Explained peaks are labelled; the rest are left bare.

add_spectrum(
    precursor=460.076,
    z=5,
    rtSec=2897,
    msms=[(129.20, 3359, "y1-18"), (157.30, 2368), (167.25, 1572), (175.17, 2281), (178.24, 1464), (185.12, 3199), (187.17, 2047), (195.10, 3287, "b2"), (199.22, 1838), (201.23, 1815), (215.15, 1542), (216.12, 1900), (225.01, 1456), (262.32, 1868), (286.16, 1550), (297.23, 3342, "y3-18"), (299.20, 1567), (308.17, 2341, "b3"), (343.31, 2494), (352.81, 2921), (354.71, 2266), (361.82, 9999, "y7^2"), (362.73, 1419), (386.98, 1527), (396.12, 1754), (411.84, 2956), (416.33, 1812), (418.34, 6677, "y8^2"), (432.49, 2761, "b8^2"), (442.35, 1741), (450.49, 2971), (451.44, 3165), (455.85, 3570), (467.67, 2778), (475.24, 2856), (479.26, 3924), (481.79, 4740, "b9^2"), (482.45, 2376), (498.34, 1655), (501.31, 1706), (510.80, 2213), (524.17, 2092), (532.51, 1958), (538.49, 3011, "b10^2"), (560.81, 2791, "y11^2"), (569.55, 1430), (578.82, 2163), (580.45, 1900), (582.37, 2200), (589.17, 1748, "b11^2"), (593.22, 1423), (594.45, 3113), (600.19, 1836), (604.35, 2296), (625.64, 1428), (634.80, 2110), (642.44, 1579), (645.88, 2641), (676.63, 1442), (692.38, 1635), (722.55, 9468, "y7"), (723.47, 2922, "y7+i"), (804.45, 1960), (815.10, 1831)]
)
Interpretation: GHIAKQDIVITTALIPGRPAPK (prob. 99%)
Bond coverage: 8 of 21
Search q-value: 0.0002
Neutral mass: 2295.344 Da
Order not shown by the fragments: G1-H2, A4-I8, T12-L14, P16-K22

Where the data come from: Source organism: Methylorubrum extorquens PA1. Experimental condition: strain: PA1; material: bacterial cells; setting: in planta (Arabidopsis thaliana phyllosphere). Proteins were digested with trypsin. The peptide ions were fragmented by HCD; the mass spectrometer was Orbitrap Fusion. Expect fragment mass errors of up to 0.5 m/z.